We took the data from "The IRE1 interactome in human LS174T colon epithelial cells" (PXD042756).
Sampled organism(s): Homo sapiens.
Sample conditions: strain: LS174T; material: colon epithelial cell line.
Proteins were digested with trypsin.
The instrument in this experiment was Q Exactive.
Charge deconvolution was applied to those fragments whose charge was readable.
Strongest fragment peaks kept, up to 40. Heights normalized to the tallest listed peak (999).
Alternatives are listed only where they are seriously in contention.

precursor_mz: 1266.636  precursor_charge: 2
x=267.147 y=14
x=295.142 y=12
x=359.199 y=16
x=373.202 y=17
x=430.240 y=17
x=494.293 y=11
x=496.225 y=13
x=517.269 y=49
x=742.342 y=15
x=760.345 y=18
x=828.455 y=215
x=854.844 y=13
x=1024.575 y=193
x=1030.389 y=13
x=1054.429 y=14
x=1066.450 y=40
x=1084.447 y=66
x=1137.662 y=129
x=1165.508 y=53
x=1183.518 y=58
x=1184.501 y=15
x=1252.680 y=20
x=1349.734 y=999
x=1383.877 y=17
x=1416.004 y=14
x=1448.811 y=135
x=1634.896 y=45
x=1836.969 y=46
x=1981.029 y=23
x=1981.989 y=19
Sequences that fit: {"FFEQGSSDSVVPDLPVPTISAPSR": "secure, 99%"}
Formula: C113H174N28O38
Calculated mass: 2531.2544 Da
Matched intensity: 92%
Cleavages seen: 13 of 23
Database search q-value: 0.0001
Protein: LIM domain only protein 7 (LMO7, Q8WWI1)
Species: Homo sapiens
Neutral mass: 2531.257 Da
Explained peaks: 1349.734: y13 | 828.455: y8 | 1024.575: y10 | 1448.811: y14 | 1137.662: y11 | 1084.447: b10 | 1183.518: b11 | 1165.508: b11-18 | 517.269: y5 | 1836.969: y18 | 1634.896: y16 | 1066.450: b10-18 | 1981.029: y20 | 1252.680: y12 | 430.240: y4 | 359.199: y3 | 267.147: a2 | 295.142: b2